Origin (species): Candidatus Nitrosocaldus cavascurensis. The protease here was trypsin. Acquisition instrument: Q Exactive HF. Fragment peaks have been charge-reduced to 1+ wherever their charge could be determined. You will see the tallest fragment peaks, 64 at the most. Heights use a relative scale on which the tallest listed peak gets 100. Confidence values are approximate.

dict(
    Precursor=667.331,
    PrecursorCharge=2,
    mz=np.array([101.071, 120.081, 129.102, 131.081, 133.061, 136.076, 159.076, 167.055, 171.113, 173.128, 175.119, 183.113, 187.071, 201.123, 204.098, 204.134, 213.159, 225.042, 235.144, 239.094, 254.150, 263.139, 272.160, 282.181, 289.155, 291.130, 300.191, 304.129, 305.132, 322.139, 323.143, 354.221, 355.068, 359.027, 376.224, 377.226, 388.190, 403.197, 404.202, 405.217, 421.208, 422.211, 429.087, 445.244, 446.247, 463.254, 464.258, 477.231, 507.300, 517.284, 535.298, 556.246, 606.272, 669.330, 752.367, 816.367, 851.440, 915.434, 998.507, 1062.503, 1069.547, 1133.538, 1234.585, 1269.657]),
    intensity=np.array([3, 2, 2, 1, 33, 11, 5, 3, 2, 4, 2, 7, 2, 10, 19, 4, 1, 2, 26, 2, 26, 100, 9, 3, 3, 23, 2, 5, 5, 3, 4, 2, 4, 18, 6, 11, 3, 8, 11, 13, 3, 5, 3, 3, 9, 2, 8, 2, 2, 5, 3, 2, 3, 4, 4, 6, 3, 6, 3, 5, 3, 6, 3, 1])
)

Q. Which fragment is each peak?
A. y(1) at 175.12, y(4) at 556.25, y(5) at 669.33, y(6) at 816.37, y(7) at 915.43, y(8) at 1062.50, y(9) at 1133.54, y(10) at 1234.59, b(2) at 201.12, b(3) at 272.16, y(6)-CH4SO at 752.37, y(7)-CH4SO at 851.44, y(8)-CH4SO at 998.51, y(9)-CH4SO at 1069.55, b(2)-H2O at 183.11, b(3)-H2O at 254.15, a(2) at 173.13, imm. F at 120.08

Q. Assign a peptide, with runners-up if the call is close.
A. VTAFVM[Oxidation]LEHDR (prob. 99%)

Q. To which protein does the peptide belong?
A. YNCE-like beta-propeller domain-containing protein (NCAV_0415, A0A2K5APS5), residues 532 to 542.

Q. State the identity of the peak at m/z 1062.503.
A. The peak at m/z 1062.503 is the ion y(8), which here means the last 8 residues (FVMLEHDR), charge 1+.